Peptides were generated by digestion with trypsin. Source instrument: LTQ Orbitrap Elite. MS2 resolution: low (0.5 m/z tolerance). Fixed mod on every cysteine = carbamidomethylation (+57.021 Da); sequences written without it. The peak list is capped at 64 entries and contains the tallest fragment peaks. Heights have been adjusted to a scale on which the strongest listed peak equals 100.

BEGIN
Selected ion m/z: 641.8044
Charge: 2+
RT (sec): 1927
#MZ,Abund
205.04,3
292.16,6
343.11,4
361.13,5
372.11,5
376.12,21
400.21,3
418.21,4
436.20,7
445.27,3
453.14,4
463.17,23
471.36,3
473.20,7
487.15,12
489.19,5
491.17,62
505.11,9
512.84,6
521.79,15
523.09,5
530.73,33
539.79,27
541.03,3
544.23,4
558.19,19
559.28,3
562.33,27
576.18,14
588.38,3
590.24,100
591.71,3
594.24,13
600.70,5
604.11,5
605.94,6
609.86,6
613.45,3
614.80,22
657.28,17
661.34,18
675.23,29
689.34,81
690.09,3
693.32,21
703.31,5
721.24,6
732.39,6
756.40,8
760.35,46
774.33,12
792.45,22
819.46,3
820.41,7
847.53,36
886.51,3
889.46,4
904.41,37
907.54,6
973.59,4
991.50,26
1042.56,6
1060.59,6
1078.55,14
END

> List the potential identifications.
{"QDPIPGSPDNSR": "95%"}

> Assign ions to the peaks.
376.12 is y3, 436.20 is b4-H2O, 473.20 is y4-H2O, 491.17 is y4, 523.09 is a5, 588.38 is y5, 590.24 is b6-H2O, 657.28 is y6-H2O, 675.23 is y6, 732.39 is y7, 774.33 is b8-H2O, 792.45 is b8, 889.46 is b9-H2O, 907.54 is b9